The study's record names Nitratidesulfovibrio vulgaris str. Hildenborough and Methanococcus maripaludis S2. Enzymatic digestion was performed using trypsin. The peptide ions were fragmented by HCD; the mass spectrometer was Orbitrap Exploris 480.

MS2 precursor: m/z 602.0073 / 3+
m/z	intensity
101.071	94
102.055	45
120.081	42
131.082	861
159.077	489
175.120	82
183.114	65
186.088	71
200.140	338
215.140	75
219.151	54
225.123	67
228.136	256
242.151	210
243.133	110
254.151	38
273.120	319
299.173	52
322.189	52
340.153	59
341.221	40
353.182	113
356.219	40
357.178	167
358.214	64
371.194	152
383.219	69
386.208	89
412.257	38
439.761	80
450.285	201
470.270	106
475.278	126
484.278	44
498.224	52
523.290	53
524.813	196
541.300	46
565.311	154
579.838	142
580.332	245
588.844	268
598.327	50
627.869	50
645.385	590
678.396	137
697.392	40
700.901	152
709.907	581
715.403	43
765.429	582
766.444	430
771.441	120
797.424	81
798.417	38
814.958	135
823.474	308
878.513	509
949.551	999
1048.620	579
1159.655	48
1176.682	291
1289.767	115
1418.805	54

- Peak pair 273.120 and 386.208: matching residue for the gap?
  Difference 113.088, in line with leucine or isoleucine (L/I) (residue mass 113.084).

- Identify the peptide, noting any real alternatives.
  SANLELQVALSLDKFR, near certain, 99%

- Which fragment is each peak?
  [(101.07, "immonium Q"), (102.06, "immonium E"), (120.08, "immonium F"), (131.08, "a2"), (159.08, "b2"), (175.12, "y1"), (186.09, "int(AN)"), (200.14, "int(NL-CO)"), (215.14, "int(LE-CO)"), (225.12, "int(LE-H2O)"), (228.14, "int(NL)"), (242.15, "int(LQ)"), (243.13, "int(LE)"), (273.12, "b3"), (299.17, "int(ANL)"), (322.19, "y2"), (341.22, "int(LQV)"), (353.18, "int(ELQ-H2O)"), (356.22, "int(LEL)"), (357.18, "int(NLE)"), (371.19, "int(ELQ)"), (383.22, "y6(2+)"), (386.21, "b4"), (412.26, "int(LQVA)"), (439.76, "y7(2+)"), (450.29, "y3"), (475.28, "y8(2+)"), (484.28, "int(LELQ)"), (498.22, "b5-NH3"), (524.81, "y9(2+)"), (565.31, "y4"), (579.84, "y10-H2O(2+)"), (580.33, "y10-NH3(2+)"), (588.84, "y10(2+)"), (645.39, "y11(2+)"), (678.40, "y5"), (700.90, "y12-H2O(2+)"), (709.91, "y12(2+)"), (765.43, "y6"), (766.44, "y13(2+)"), (814.96, "y14-NH3(2+)"), (823.47, "y14(2+)"), (878.51, "y7"), (949.55, "y8"), (1048.62, "y9"), (1159.66, "y10-NH3"), (1176.68, "y10"), (1289.77, "y11"), (1418.81, "y12")]

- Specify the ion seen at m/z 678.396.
  The ion y5 accounts for m/z 678.396: the last 5 residues (LDKFR), charge 1+.

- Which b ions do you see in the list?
  b2, b3 and b4.

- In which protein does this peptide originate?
  Ribosome hibernation promoting factor (yfiA, Q72BK6, Nitratidesulfovibrio vulgaris), residues 34 to 49.

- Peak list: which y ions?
  y1, y2, y3, y4, y5, y6, y7, y8, y9, y10, y11, y12, y13 and y14.